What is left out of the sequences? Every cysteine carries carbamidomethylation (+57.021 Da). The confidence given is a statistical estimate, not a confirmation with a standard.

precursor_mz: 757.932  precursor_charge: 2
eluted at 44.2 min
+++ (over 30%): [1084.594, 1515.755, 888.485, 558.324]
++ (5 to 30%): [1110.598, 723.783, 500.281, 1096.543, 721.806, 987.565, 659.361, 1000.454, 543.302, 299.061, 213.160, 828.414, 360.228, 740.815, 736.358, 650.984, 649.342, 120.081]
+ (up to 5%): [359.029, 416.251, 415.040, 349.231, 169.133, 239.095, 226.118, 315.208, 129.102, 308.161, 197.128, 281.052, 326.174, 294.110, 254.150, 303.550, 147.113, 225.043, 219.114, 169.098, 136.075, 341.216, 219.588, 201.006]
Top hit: VIFAPVGATTPGSGLK
How sure: 0.99
Modifications: none
Chemical formula: C70H115N17O20
Calculated mass: 1513.8504 Da
Intensity explained: 49%
Bonds covered: 8 of 15
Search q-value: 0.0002
Source protein: Eukaryotic translation initiation factor 5B (CHLRE_02g078100v5, A0A2K3E0D8)
Organism: Chlamydomonas reinhardtii
Order not fixed by the main ion series: V1-I2, G7-T9, P11-L15
Annotation: y12+ at 1084.594; y10+ at 888.485; y6+ at 558.324; y11+ at 987.565; y7+ at 659.361; b2+ at 213.160; b3+ at 360.228; imm(F) at 120.081; internal-PV-CO at 169.133; y1-H2O+ at 129.102; internal-PV at 197.128; internal-PVG at 254.150; y1+ at 147.113; internal-FA at 219.114; internal-AP at 169.098

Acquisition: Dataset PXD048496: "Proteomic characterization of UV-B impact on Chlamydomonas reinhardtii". The specimen is from Chlamydomonas reinhardtii. The study examines how UV-B exposure changes the proteome of the green alga Chlamydomonas reinhardtii, with attention to photoprotection and light-harvesting complex proteins. Cells were exposed to UV-B or kept under a UV-B-blocking filter, both under dim white light, for 16 h, in three biological replicates each. The sample: material: cells, membrane-enriched pellet; treatment: UV-B; time: 16 h; medium: High Salt Medium. Protease used: trypsin. Instrument used: Q Exactive HF.